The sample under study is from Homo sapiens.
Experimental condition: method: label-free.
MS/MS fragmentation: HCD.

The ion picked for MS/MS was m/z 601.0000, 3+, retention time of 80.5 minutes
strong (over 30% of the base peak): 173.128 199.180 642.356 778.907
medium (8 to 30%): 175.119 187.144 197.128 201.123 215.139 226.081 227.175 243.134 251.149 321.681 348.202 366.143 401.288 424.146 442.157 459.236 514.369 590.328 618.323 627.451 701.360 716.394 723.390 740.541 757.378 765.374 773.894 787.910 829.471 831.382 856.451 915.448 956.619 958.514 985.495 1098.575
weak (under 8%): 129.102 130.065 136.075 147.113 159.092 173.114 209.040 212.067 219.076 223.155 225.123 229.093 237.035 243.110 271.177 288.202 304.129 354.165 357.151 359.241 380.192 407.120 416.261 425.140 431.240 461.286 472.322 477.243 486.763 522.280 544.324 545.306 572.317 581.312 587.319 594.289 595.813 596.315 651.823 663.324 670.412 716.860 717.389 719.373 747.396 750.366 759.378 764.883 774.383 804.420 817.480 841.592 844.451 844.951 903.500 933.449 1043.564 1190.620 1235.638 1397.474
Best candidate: LLEPLHLEVDPEIQR
P(correct): 0.98
Close rivals: n/a
PTMs: none | Theoretical neutral mass: 1799.9781 Da | Explained intensity: 43% | Protein's organism: Homo sapiens | Observed mass: 1799.978 Da | Order not shown by the fragments: P4-L5, I13-Q14
Labelled peaks: 642.356 = y5, 199.180 = a2, 778.907 = y13-H2O++, 227.175 = b2, 1098.575 = y9, 618.323 = y10++, 985.495 = y8, 723.390 = y12++, 175.119 = y1, 757.378 = y6, 787.910 = y13++, 321.681 = y5++, 590.328 = int. PLHLE, 348.202 = int. PLH, 856.451 = y7, 416.261 = y3, 844.951 = y14++ M+1, 545.306 = y4, 844.451 = y14++, 477.243 = int. EPLH, 1235.638 = y10, 380.192 = int. HLE, 461.286 = int. PLHL